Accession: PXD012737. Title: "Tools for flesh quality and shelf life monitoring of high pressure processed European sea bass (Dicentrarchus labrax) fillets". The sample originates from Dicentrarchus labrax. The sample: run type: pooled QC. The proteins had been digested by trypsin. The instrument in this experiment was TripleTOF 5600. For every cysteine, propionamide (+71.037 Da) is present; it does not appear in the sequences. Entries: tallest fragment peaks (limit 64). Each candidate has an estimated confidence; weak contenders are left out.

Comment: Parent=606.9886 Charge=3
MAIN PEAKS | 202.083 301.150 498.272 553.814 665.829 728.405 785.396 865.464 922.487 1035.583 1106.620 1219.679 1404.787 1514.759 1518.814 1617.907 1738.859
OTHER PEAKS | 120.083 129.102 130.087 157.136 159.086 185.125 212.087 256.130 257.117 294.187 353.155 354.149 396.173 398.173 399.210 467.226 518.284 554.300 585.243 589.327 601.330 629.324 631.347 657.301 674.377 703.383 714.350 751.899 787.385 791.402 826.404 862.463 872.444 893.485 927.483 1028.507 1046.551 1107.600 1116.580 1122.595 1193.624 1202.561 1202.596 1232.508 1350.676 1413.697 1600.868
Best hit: SNVNGGAIALGHPLGASGAR
Reliability: secure, 99%
Mods: none
Calculated monoisotopic mass: 1817.9496 Da
Precursor error: -3.1 ppm
Share of listed intensity explained: 50%
Backbone bonds with an ion: 11 of 19
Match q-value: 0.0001
Source protein: Acetyl-CoA acyltransferase 2 (acaa2, A0A8C4E4N7)
Protein positions: 365-384
Taxon: Dicentrarchus labrax
Measured neutral mass: 1817.944 Da
Order not shown by the fragments: S1-N2, G6-A7, L14-R20
Annotated peaks: 202.08 b2; 301.15 b3; 398.17 b4-17; 518.28 y11^2+; 553.81 y12^2+; 631.35 y7; 674.38 y15^2+; 728.41 y8; 865.46 y9; 922.49 y10; 1035.58 y11; 1106.62 y12; 1219.68 y13; 1404.79 y16; 1518.81 y17; 1600.87 y18-17; 1617.91 y18